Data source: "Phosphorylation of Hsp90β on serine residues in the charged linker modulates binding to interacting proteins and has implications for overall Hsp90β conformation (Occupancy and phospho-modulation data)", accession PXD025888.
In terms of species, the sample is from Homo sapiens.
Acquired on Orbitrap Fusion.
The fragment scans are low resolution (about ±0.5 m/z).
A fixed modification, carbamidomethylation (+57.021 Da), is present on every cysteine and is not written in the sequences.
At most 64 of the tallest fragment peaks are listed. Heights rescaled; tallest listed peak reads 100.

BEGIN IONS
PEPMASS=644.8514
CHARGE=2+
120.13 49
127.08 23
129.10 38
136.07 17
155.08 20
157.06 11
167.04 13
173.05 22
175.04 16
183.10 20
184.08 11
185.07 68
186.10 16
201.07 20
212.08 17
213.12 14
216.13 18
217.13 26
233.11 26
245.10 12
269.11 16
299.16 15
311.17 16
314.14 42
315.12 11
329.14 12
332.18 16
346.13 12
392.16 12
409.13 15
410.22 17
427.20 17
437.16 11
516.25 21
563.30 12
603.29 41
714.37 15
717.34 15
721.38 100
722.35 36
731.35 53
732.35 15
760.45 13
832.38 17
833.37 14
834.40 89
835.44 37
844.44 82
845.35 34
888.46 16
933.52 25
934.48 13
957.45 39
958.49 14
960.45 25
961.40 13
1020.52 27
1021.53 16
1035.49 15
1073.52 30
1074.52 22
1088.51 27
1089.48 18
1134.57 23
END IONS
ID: VTMILQSPSFR(+10.01) (confidence 99%)
Modified residues: a heavy SILAC label on R11
Chemical formula: C51[13C]6H95N11[15N]4O16S
Monoisotopic mass: 1287.6885 Da
Explained intensity: 39%
Backbone bonds with an ion: 7 of 10
Protein match: Beta-adducin (ADD2, P35612)
Organism: Homo sapiens
Order taken from the database: V1-T2, P8-F10
Assigned peaks: 844.44 [y7] | 185.07 [y1] | 731.35 [y6] | 120.13 [imm. F] | 314.14 [b3-18 or y2-18] | 603.29 [y5] | 957.45 [y8] | 845.35 [y7 iso1] | 1088.51 [y9] | 173.05 [a2] | 516.25 [y4] | 201.07 [b2] | 183.10 [b2-18] | 1089.48 [y9 iso1] | 427.20 [b4-18] | 332.18 [y2 or b3] | 732.35 [y6 iso1] | 958.49 [y8 iso1] | 167.04 [y1-18]